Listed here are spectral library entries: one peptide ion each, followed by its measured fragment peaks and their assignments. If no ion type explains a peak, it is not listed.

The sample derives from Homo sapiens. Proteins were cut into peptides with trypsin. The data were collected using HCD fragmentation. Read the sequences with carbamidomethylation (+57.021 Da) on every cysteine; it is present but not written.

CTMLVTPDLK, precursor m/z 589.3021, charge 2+
<peaks>
	472.276 999 [y4]
	260.197 620 [y2]
	234.090 522 [a2]
	573.324 513 [y5]
	262.086 414 [b2]
	244.075 411 [b2-H2O]
	375.115 368 [b3-H2O]
	672.392 349 [y6]
	393.126 333 [b3]
	916.518 310 [y8]
	785.477 301 [y7]
	147.113 248 [y1]
	213.087 236 [int PD]
	133.043 217 [a1]
	129.102 216 [y1-H2O]
	326.171 180 [int PDL]
	201.123 150 [int VT]
	314.135 140 [int TPD]
	130.086 122 [y1-NH3]
	555.314 121 [y5-H2O]
	245.131 106 [int ML]
	454.265 96 [y4-H2O]
	217.137 92 [int ML-CO]
	213.160 87 [int LV]
	375.222 84 [y3]
	242.186 79 [y2-H2O]
	506.210 75 [b4]
	427.217 74 [int TPDL]
	233.096 73 [int TM]
</peaks>
Confidence in the match: 99%

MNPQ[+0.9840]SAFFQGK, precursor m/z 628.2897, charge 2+
<peaks>
	104.053 999 [imm M]
	784.398 848 [y7]
	129.102 808 [y1-H2O]
	120.081 640 [imm F]
	1010.497 533 [y9]
	246.091 528 [b2]
	199.108 509 [int PQ[+0.9840]-CO]
	227.102 466 [int PQ[+0.9840]]
	147.113 447 [y1]
	204.134 406 [y2]
	479.262 402 [y4]
	505.753 394 [y9 2+]
	626.330 361 [y5]
	229.064 338 [b2-NH3]
	913.445 332 [y8]
	130.087 295 [y1-NH3]
	697.368 294 [y6]
	332.193 281 [y3]
	101.072 272 [imm Q]
	315.167 206 [y3-NH3]
	314.135 187 [int PQ[+0.9840]S]
	496.746 183 [y9-H2O 2+]
</peaks>
Confidence in the match: 99%

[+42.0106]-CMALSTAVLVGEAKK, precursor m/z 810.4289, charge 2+
<peaks>
	405.126 999 [b3]
	334.089 965 [b2]
	203.049 942 [b1]
	1102.649 628 [y11]
	129.102 400 [y1-H2O]
	532.310 301 [y5]
	147.113 289 [y1]
	1215.739 283 [y12]
	1015.621 234 [y10]
	518.210 221 [b4]
	744.465 218 [y7]
	914.572 191 [y9]
	631.382 182 [y6]
	843.536 168 [y8]
	130.087 164 [y1-NH3]
	1286.772 157 [y13]
	175.053 125 [a1]
	759.310 115 [b7-H2O]
	104.053 101 [imm M]
</peaks>
Confidence in the match: 99%